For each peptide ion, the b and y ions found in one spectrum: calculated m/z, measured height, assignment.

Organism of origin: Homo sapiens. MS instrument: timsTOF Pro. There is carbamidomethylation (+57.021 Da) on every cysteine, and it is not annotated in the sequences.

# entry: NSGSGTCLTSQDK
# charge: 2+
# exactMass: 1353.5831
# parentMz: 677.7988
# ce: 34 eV
Peak m/z	Int.	label
262.140	7949	y2
477.230	5771	y4
578.278	10000	y5
664.236	3975	b7
691.362	6924	y6
851.393	7949	y7
878.367	4038	b9
952.440	6475	y8
1009.462	2307	y9
1096.494	2949	y10
1153.515	5898	y11

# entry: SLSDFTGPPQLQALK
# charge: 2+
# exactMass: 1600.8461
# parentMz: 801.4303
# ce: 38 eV
Peak m/z	Int.	label
331.234	8887	y3
403.182	9761	b4
459.293	7935	y4
550.251	10000	b5
572.377	6904	y5
651.298	3572	b6
708.320	9287	b7
797.488	8335	y7
805.373	714	b8
894.541	5713	y8
902.425	5239	b9
951.562	7700	y9
1052.610	4126	y10
1143.568	4365	b11
1199.678	8413	y11
1271.627	714	b12
1314.705	1825	y12
1342.664	4365	b13
1401.737	4285	y13

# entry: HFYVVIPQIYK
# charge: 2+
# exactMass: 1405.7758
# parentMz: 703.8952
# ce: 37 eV
Peak m/z	Int.	label
285.135	10000	b2
310.176	5679	y2
423.260	7188	y3
448.198	5479	b3
547.266	5781	b4
646.335	4724	b5
648.372	7134	y5
759.419	4473	b6
761.456	4875	y6
856.472	5024	b7
860.524	4373	y7
959.592	503	y8
984.530	1458	b8
1097.614	3367	b9
1122.656	4373	y9
1269.724	1909	y10

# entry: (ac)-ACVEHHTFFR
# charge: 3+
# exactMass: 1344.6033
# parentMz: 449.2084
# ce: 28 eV
Peak m/z	Int.	label
422.714	5762	y6^2
439.185	7231	b7^2
469.256	5083	y3
487.236	3447	y7^2
570.303	7456	y4
616.785	7798	y9^2
707.362	10000	y5
844.421	4971	y6
973.464	3955	y7

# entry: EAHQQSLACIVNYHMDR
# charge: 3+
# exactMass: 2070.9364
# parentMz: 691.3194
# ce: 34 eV
Peak m/z	Int.	label
338.146	4204	b3
341.151	5000	b6^2
361.158	9092	y5^2
418.179	6763	y6^2
421.186	7388	y3
466.204	4944	b4
467.714	5112	y7^2
513.227	10000	b9^2
524.256	4602	y8^2
558.245	4092	y4
594.263	4375	b5
604.271	5229	y9^2
681.295	7729	b6
721.309	5737	y5
794.379	4319	b7
803.877	3921	y13^2
835.352	5396	y6
865.416	3635	b8
867.906	8013	y14^2
934.420	6533	y7
936.436	2727	y15^2
1025.447	4148	b9
1047.504	4375	y8
1138.531	3750	b10
1207.535	3921	y9
1237.599	2954	b11
1278.572	2842	y10

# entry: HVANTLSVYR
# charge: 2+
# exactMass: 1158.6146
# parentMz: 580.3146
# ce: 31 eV
Peak m/z	Int.	label
237.135	4226	b2
523.262	2681	b5
637.367	4456	y5
738.414	3408	y6
852.457	3772	y7
923.495	10000	y8
985.510	4226	b9
1022.563	3501	y9

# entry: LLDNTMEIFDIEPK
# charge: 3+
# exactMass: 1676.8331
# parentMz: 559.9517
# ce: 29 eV
Peak m/z	Int.	label
561.281	4241	y9^2
668.826	10000	y11^2
782.882	5713	y13^2
1192.555	3916	b10

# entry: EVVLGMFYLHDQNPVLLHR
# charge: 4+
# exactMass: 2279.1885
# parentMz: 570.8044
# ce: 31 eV
Peak m/z	Int.	label
312.178	4678	y2
328.187	4817	b3
367.737	4634	y6^2
425.262	3945	y3
498.292	2018	b5
538.346	10000	y4
595.307	3533	b10^2
614.831	6328	y10^2
637.414	5645	y5
671.373	413	y11^2
734.467	5229	y6
752.905	4175	y12^2
822.398	3853	b14^2
826.439	4404	y13^2
848.510	2522	y7
891.959	2798	y14^2
920.470	8945	y15^2
976.569	3623	y8
1091.596	2568	y9
1228.655	2385	y10
1341.739	3074	y11

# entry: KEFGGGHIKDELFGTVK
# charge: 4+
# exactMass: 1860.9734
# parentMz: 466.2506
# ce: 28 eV
Peak m/z	Int.	label
246.181	2781	y2
258.145	3171	b2
332.705	6001	y6^2
347.229	2195	y3
357.172	10000	b7^2
404.250	7173	y4
477.761	3853	b9^2
519.256	4536	b5
535.275	6001	b10^2
551.319	7998	y5
576.278	439	b6
599.796	9023	b11^2
664.403	3123	y6
713.337	6587	b7
729.872	5562	b13^2
826.421	3123	b8
908.472	2488	y8

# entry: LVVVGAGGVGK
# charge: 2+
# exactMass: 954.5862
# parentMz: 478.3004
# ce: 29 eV
Peak m/z	Int.	label
213.160	2852	b2
303.203	2026	y3
312.228	1895	b3
360.224	1351	y4
417.246	2607	y5
488.283	1388	y6
545.304	6846	y7
644.373	4072	y8
743.441	10000	y9
842.509	4316	y10

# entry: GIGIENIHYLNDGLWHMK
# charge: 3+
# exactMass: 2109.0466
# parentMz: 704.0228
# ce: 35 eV
Peak m/z	Int.	label
278.153	2881	y2
386.202	1620	y6^2
415.212	360	y3
470.261	2520	b5
499.259	1820	b9^2
500.737	2360	y8^2
601.292	1960	y4
670.336	640	b12^2
697.388	1600	b7
698.846	1479	b13^2
707.340	1780	y11^2
714.376	3821	y5
763.882	1860	y12^2
771.397	5122	y6
820.904	2820	y13^2
834.447	680	b8
885.425	7881	y14^2
886.424	6421	y7
941.967	2520	y15^2
970.478	10000	y16^2
997.510	1820	b9
1000.467	2020	y8
1110.594	780	b10
1113.551	2340	y9
1276.614	1300	y10
1339.664	800	b12
1396.686	840	b13
1413.673	1220	y11
1526.757	1160	y12

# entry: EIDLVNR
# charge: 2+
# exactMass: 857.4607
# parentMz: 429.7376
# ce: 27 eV
Peak m/z	Int.	label
289.162	3381	y2
388.230	7710	y3
501.314	2727	y4
616.341	10000	y5
729.425	2583	y6